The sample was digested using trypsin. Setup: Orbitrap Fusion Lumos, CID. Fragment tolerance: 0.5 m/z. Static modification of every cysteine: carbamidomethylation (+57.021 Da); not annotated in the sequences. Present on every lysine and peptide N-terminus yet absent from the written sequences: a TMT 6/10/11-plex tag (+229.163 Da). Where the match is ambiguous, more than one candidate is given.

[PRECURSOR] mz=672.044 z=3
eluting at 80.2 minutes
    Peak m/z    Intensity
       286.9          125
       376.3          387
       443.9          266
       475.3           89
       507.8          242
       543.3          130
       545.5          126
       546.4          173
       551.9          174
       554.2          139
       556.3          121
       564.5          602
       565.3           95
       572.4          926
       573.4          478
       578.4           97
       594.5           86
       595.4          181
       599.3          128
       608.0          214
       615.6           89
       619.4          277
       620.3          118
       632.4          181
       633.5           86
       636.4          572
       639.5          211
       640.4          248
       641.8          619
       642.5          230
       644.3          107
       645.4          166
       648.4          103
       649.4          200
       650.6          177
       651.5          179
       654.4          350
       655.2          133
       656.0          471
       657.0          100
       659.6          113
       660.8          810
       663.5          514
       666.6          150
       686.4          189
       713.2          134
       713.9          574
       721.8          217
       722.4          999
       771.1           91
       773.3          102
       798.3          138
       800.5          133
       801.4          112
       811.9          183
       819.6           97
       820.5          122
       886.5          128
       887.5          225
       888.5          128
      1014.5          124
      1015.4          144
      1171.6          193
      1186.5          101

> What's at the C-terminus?
That is lysine (K).

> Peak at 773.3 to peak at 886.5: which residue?
Spacing 113.2 -> leucine or isoleucine (L/I), residue mass 113.1.

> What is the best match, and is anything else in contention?
SAACPGLQLSNNPVK
Reliability: 99%

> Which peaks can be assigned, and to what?
286.9 (y3(2+)); 376.3 (y1); 443.9 (b7(2+)); 475.3 (y2); 507.8 (b8(2+)); 564.5 (b9(2+)); 572.4 (y3); 608.0 (b10(2+)); 619.4 (b4); 620.3 (b4 iso1); 656.0 (b11-H2O(2+)); 686.4 (y4); 721.8 (b12(2+)); 773.3 (b6); 800.5 (y5); 886.5 (b7); 887.5 (y6); 888.5 (y6 iso1); 1014.5 (b8)

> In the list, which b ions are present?
b4, b6, b7, b8, b9, b10 and b12.

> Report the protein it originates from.
Integrin beta-2 (ITGB2, P05107), residues 644 to 658.

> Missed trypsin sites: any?
Zero missed sites.